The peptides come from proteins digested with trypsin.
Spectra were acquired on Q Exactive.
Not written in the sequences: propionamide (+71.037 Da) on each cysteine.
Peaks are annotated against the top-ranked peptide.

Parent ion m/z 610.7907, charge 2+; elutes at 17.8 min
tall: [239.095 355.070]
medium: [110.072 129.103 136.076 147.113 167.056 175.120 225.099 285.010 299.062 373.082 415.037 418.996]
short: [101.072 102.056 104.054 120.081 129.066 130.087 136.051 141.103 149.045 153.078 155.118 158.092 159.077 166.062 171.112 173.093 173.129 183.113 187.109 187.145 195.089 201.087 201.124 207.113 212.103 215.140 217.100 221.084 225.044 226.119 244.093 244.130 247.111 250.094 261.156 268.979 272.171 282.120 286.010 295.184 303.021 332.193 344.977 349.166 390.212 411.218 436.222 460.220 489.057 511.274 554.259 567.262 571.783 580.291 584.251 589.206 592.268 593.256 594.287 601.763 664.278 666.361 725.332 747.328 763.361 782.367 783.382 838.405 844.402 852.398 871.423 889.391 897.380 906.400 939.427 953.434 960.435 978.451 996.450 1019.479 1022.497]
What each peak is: [(147.113, "y1"), (261.156, "y2"), (332.193, "y3"), (782.367, "y7"), (460.220, "y8++"), (171.112, "b2"), (889.391, "b8"), (960.435, "b9"), (129.103, "y1-H2O"), (130.087, "y1-NH3"), (244.130, "y2-NH3"), (102.056, "immonium E"), (104.054, "immonium M"), (110.072, "immonium H"), (136.076, "immonium Y")]
Hits: {"LGMHGTYEANK": 0.90}
Modified residues: none
Error: +1.1 ppm
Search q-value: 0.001
Neutral mass: 1219.567 Da
Cleavage: one end was not made by the enzyme